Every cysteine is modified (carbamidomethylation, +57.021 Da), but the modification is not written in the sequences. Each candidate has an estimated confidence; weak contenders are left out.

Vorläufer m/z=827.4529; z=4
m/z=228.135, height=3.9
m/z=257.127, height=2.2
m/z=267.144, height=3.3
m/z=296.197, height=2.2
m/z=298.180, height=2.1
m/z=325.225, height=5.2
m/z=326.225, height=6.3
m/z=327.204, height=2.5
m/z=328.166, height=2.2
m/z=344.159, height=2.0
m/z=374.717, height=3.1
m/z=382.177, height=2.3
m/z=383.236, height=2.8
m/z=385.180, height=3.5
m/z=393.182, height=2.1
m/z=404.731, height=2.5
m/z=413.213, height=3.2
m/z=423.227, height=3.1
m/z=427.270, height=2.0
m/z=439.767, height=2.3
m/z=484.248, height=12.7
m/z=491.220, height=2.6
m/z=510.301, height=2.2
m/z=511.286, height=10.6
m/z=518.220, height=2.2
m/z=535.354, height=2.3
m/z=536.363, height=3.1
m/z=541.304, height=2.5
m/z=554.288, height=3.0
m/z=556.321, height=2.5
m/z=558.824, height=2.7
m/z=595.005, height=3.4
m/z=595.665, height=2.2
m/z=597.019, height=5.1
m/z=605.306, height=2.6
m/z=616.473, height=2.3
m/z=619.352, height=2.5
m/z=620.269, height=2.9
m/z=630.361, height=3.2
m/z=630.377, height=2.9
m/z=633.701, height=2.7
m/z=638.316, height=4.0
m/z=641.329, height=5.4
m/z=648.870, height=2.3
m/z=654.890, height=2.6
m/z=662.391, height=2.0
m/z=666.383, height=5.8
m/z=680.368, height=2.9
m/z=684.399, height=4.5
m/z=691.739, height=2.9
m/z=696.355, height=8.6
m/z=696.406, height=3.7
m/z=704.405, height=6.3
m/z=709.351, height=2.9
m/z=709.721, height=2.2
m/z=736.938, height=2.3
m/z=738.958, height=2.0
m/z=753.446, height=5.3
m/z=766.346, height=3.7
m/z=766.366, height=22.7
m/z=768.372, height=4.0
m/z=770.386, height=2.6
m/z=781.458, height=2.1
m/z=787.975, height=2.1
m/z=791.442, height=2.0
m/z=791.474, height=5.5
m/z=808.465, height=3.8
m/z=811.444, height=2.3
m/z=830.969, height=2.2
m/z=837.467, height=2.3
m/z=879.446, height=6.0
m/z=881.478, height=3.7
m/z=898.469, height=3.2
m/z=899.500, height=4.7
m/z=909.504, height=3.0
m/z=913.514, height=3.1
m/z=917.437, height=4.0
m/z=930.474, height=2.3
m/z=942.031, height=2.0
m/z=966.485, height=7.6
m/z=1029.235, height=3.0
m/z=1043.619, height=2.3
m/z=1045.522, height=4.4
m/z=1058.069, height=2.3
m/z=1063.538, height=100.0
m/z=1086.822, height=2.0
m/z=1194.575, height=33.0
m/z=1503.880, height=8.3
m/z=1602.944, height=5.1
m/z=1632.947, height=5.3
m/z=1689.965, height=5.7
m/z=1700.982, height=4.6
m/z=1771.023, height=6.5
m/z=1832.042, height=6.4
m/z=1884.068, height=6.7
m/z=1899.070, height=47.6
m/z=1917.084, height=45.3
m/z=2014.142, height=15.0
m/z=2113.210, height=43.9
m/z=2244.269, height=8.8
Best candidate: VQGQAPVKPLPYKPVVSQPVMPSIGAQSFEK
Assignment confidence: 99%
Runners-up: none in contention
Mods: none; Chemical formula: C152H244N38O42S; Precursor error: -0.6 ppm; Cleavages seen: 19 of 30; Taxon: Akkermansia muciniphila; Order not fixed by the main ion series: V1-Q2, G3-Q4, P9-P14, V16-S17, Q27-S28, F29-K31
Ions assigned:
423.227: y3
638.316: y5
709.351: y6
766.366: y7
879.446: y8
966.485: y9
1063.538: y10
1194.575: y11
909.504: y25^3
228.135: b2
413.213: b4
484.248: b5
680.368: b7
808.465: b8
404.731: b8^2
1503.880: b14
1602.944: b15
597.019: b17^3
1917.084: b18
2014.142: b19
2113.210: b20
2244.269: b21
1045.522: y10-H2O
267.144: b3-H2O
791.442: b8-NH3
1771.023: b17-H2O
1899.070: b18-H2O
296.197: internal PVV
325.225: internal PVK
328.166: internal PVM
385.180: internal QGQA
511.286: internal PVVSQ
554.288: internal PSIGAQ
696.406: internal PLPYKP

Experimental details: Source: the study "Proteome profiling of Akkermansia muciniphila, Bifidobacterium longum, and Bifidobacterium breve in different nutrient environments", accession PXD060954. Species of origin: Akkermansia muciniphila ATCC BAA-835. Experimental condition: strain: ATCC BAA-835; treatment: monoculture; medium: BHI base medium; material: cell pellet; time: 24 h. Protein cleavage by trypsin. Spectra were acquired on timsTOF Pro.